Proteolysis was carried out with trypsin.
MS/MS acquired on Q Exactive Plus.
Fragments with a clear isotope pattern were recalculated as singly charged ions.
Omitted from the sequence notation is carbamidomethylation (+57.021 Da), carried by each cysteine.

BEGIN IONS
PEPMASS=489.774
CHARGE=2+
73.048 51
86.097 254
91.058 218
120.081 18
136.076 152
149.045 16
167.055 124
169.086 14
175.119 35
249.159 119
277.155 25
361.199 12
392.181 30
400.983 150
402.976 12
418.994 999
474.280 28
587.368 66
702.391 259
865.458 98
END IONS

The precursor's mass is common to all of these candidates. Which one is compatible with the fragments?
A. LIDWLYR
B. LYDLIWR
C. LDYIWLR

Choice B, LYDLIWR. Matched b and y ions: 2 for A, 8 for B and 5 for C.

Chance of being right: 0.99
Annotation:
L/I immonium	86.10
Y immonium	136.08
y1	175.12
a2	249.16
b2	277.16
y2	361.20
b3	392.18
y3	474.28
y4	587.37
y5	702.39
y6	865.46